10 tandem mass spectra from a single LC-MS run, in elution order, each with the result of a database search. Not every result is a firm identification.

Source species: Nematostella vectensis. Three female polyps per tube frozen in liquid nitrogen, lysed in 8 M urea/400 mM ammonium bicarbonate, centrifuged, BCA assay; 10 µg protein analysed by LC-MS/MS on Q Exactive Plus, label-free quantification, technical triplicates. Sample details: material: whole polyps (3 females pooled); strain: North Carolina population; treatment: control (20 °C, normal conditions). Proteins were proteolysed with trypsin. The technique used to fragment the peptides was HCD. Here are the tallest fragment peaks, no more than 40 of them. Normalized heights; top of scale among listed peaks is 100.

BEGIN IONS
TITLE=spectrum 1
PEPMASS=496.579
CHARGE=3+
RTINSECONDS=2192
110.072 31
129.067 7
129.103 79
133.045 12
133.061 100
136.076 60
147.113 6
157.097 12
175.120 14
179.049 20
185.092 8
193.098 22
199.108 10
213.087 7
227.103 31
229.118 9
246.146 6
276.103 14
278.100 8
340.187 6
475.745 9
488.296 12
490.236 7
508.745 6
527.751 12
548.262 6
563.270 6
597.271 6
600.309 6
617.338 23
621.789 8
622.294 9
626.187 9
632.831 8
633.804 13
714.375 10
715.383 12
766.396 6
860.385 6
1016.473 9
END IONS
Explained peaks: 110.072 (imm. H), 129.103 (a2), 133.061 (y1), 136.076 (imm. Y), 157.097 (b2), 185.092 (int SP), 199.108 (int PE-CO), 227.103 (int PE), 229.118 (y2-NH3), 246.146 (y2), 340.187 (int PEI), 508.745 (b9(2+)), 548.262 (b10-H2O(2+)), 621.789 (b11(2+)), 622.294 (b11(2+) iso1), 1016.473 (b9)
Call: GVYKEHNTSPEIN
Chance of being right: 0.65

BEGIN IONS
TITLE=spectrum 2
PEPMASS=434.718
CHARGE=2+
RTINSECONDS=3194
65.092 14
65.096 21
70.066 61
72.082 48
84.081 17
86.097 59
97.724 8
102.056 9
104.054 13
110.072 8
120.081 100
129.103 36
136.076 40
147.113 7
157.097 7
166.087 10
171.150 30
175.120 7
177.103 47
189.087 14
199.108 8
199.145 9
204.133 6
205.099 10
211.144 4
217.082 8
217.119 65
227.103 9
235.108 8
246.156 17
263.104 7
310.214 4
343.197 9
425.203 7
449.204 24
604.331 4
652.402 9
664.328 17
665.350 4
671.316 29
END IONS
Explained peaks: 70.066 (imm. P), 84.081 (imm. K-NH3), 102.056 (imm. E), 120.081 (imm. F), 166.087 (y1), 177.103 (a2), 205.099 (b2), 449.204 (y4), 664.328 (y6)
Call: GFSKPEGF
Chance of being right: 0.25

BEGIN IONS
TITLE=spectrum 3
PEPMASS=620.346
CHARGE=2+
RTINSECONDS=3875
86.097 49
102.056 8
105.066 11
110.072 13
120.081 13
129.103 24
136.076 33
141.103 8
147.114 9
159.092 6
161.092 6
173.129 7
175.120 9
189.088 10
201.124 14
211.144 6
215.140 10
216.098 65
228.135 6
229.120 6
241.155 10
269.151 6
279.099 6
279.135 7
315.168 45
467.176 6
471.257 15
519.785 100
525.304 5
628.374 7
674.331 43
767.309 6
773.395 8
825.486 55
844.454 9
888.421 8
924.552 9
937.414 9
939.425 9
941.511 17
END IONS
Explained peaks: 86.097 (imm. L/I), 102.056 (imm. E), 173.129 (a2), 175.120 (y1), 201.124 (b2), 471.257 (y9(2+)), 519.785 (y10(2+)), 628.374 (y6), 844.454 (y8), 941.511 (y9)
Call: LSPPSEAAPTLR via the M+1 peak
Chance of being right: 0.80

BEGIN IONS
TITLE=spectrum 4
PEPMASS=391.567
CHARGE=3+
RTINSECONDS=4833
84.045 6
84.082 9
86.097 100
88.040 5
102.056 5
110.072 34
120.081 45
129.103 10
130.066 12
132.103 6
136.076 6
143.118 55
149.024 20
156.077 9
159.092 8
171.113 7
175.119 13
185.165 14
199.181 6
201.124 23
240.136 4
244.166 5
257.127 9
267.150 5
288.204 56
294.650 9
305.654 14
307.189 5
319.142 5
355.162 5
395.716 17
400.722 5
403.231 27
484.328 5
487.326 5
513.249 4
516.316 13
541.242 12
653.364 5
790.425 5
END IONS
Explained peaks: 84.045 (imm. E-H2O), 86.097 (imm. L/I), 102.056 (imm. E), 110.072 (imm. H), 132.103 (y1), 143.118 (a2), 171.113 (b2), 395.716 (y7(2+)), 653.364 (y6), 790.425 (y7)
Call: GIVIHEIAHAL
Chance of being right: 0.60

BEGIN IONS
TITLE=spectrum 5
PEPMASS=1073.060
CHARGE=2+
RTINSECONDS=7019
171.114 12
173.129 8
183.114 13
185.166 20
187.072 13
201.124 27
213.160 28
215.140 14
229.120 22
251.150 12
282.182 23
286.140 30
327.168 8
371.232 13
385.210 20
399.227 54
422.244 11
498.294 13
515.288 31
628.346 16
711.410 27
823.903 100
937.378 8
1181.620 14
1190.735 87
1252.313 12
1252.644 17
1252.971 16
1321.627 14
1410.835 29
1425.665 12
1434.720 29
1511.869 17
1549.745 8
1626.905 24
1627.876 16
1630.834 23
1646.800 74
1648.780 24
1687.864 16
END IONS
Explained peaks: 185.166 (a2), 213.160 (b2), 286.140 (int GEV), 371.232 (a4), 399.227 (b4), 422.244 (int PPLN), 498.294 (b5), 823.903 (y15(2+)), 1549.745 (y14), 1646.800 (y15)
Call: VIGEVPPLNYASEAEEELGK via the M+1 peak
Chance of being right: 0.60

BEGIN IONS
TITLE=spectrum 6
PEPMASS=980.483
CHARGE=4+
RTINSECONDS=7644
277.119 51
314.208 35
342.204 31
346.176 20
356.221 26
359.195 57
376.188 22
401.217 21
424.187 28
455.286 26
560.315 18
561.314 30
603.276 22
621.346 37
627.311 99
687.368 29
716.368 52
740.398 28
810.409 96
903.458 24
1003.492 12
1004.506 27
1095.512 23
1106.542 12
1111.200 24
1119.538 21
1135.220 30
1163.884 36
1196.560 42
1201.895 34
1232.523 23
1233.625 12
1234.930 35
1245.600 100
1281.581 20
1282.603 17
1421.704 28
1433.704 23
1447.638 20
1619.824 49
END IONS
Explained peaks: 314.208 (b3), 810.409 (y13(2+)), 1003.492 (y17(2+)), 1201.895 (y32(3+)), 1234.930 (y33(3+)), 1281.581 (y10), 1619.824 (y13)
Call: TLVDSADDLTEAC(cam)HLNGVTEGVPKIEEDVQFMVER via the M+2 peak
Chance of being right: 0.50
Could also be: TLVDSADDLTEAC(cam)HLN(deam)GVTEGVPKIEEDVQFMVER via the M+1 peak (0.10)

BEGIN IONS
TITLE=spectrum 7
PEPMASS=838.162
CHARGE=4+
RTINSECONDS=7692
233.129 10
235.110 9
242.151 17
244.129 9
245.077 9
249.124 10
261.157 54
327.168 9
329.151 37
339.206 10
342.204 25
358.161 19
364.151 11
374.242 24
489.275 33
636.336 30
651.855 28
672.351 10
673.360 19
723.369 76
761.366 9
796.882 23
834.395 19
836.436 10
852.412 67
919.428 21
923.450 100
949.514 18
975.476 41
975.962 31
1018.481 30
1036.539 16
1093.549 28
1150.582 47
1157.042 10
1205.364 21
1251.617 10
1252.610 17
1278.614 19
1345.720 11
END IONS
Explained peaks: 235.110 (int SF), 242.151 (int GLA), 244.129 (y2-NH3), 245.077 (int ED), 249.124 (int FT), 261.157 (y2), 358.161 (int LED), 364.151 (int DFT), 374.242 (y3), 489.275 (y4), 636.336 (y5), 723.369 (y6), 761.366 (b15(2+)), 796.882 (b16(2+)), 834.395 (y7-H2O), 852.412 (y7), 923.450 (y8), 975.476 (b19(2+)), 1036.539 (y9), 1093.549 (y10), 1150.582 (y11), 1251.617 (y12), 1252.610 (y12 iso1)
Call: LNGSYESLKGGQTGEALEDFTGGLAESFDLNK via the M+2 peak
Chance of being right: 0.90
Molecular formula: C145H223N37O54
Calculated monoisotopic mass: 3346.5841 Da
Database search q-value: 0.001
Taxon: Nematostella vectensis

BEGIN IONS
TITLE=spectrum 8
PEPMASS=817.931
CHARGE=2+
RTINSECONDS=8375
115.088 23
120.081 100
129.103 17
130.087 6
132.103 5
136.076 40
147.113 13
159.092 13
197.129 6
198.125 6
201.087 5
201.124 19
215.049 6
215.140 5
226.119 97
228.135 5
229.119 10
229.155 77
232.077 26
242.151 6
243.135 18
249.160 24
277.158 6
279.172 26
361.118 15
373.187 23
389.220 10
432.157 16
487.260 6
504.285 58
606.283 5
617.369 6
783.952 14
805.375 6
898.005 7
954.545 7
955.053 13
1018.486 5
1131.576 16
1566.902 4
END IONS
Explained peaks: 120.081 (imm. F), 132.103 (y1), 136.076 (imm. Y), 249.160 (a2), 277.158 (b2), 279.172 (y2), 373.187 (int PQF), 389.220 (y3-H2O), 487.260 (y4-NH3), 504.285 (y4), 606.283 (b5), 617.369 (y5), 805.375 (b7), 1018.486 (b9), 1131.576 (b10)
Call: YLEEAAQVNLPQFL
Chance of being right: 0.99
Molecular formula: C76H115N17O23
Calculated monoisotopic mass: 1633.8352 Da
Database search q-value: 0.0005
Taxon: Nematostella vectensis
Termini: one end was not made by the enzyme

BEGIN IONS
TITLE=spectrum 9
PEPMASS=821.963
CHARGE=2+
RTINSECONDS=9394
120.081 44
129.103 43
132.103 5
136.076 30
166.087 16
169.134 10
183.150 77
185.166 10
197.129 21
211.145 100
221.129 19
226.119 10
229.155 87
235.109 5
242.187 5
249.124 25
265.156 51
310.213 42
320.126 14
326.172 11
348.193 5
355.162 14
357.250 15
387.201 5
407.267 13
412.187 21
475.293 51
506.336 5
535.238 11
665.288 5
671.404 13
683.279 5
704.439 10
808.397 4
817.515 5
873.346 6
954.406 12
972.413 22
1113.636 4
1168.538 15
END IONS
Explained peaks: 120.081 (imm. F), 132.103 (y1), 211.145 (y2-H2O), 229.155 (y2), 326.172 (int DPL), 348.193 (int LSF), 357.250 (y3), 671.404 (y12(2+)), 704.439 (y6), 808.397 (b8-H2O), 817.515 (y7), 1113.636 (y10-H2O)
Call: VSDPLDQALSFLKPL
Chance of being right: 0.90
Molecular formula: C76H123N17O23
Calculated monoisotopic mass: 1641.8978 Da
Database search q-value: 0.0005
Taxon: Nematostella vectensis
Termini: one end was not made by the enzyme

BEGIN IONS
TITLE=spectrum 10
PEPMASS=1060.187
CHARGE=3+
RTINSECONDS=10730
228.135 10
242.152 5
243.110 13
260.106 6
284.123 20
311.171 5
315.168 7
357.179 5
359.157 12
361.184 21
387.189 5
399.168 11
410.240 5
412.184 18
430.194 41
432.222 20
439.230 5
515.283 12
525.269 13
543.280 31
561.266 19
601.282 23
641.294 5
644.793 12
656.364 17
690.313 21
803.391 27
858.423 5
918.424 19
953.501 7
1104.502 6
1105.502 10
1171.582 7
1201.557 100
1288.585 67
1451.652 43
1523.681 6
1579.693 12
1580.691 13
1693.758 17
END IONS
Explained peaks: 228.135 (int LN), 242.152 (int GAI), 243.110 (int NGA), 284.123 (b3-H2O), 315.168 (int SVGA), 359.157 (b4), 361.184 (y3), 387.189 (int DSLA), 399.168 (int PWD), 412.184 (b5-H2O), 430.194 (b5), 432.222 (y4), 515.283 (a6), 525.269 (b6-H2O), 543.280 (b6), 561.266 (y5), 601.282 (y10(2+)), 641.294 (int PWDLE), 644.793 (y11(2+)), 656.364 (b7), 690.313 (y6), 803.391 (y7), 858.423 (b9), 918.424 (y8), 953.501 (b10-H2O), 1104.502 (y9), 1105.502 (y9 iso1), 1171.582 (b12), 1201.557 (y10), 1288.585 (y11), 1451.652 (y12), 1579.693 (y14), 1580.691 (y14 iso1), 1693.758 (y15)
Call: DSVGAIIDSLAEVTLNGAYSPWDLEEAGER via the M+1 peak
Chance of being right: 0.95
Molecular formula: C138H213N35O51
Calculated monoisotopic mass: 3176.5150 Da
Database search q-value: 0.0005
Taxon: Nematostella vectensis